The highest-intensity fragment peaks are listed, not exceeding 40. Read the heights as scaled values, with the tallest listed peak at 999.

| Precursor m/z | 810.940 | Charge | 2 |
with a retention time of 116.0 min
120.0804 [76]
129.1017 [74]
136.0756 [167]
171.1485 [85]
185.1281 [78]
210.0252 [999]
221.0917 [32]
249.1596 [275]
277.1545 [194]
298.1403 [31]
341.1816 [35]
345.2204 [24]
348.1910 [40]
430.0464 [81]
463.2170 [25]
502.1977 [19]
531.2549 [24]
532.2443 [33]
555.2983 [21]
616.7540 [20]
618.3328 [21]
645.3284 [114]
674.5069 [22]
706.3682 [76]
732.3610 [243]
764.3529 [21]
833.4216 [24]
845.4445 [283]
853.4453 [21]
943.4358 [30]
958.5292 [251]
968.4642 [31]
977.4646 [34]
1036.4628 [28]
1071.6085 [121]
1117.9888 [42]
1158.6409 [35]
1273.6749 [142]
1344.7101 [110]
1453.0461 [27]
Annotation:
- 345.2204: y_3
- 645.3284: y_6
- 732.3610: y_7
- 845.4445: y_8
- 958.5292: y_9
- 1071.6085: y_10
- 1158.6409: y_11
- 277.1545: b_2
- 348.1910: b_3
- 531.2549: b_5-H2O
- 249.1596: a_2
- 136.0756: Y immonium
Rank 1: LYANSILLSGNEIGR via the M+1 peak
Estimated confidence: 90%
Runners-up: none found
PTMs: none
Elemental formula: C71H118N20O23
Calculated monoisotopic mass: 1618.8679 Da
Share of listed intensity explained: 44%
Bonds covered: 9 of 14
Observed mass: 1619.865 Da (M+1 peak)
Residues the ladder does not order: L1-Y2, G10-E12, I13-R15

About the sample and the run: Derived from Caenorhabditis elegans. Cleavage enzyme: trypsin. For these measurements the instrument was Q Exactive.